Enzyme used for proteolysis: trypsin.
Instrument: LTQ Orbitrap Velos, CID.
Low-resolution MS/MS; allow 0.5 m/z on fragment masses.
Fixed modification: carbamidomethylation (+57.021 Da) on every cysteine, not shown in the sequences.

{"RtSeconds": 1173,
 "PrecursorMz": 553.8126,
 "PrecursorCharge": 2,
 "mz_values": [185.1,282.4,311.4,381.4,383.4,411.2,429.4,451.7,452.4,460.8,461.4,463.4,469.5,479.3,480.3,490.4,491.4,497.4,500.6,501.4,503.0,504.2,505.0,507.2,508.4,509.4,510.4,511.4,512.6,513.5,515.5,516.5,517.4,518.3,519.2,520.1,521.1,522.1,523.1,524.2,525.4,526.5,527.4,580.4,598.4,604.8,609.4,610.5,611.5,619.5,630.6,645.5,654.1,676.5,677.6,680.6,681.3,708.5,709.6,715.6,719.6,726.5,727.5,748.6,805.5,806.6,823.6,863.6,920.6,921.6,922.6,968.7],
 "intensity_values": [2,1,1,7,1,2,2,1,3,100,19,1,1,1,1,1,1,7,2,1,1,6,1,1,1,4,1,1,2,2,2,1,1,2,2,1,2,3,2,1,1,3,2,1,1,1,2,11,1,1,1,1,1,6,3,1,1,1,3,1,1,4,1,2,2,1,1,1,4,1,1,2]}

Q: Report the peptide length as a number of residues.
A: Peptide length = 10 residues.

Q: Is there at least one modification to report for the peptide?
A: Yep: a heavy SILAC label on R10.

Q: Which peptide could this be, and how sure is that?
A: VSPNVTQPVR(+10)
Assignment confidence: near certain

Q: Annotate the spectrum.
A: 381.4 [y3] | 509.4 [y4] | 610.5 [y5] | 920.6 [y8] | 460.8 [y8^2] | 497.4 [b5] | 726.5 [b7] | 510.4 [y4 iso1] | 611.5 [y5 iso1] | 727.5 [b7 iso1] | 921.6 [y8 iso1]

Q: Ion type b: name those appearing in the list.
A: b5 and b7.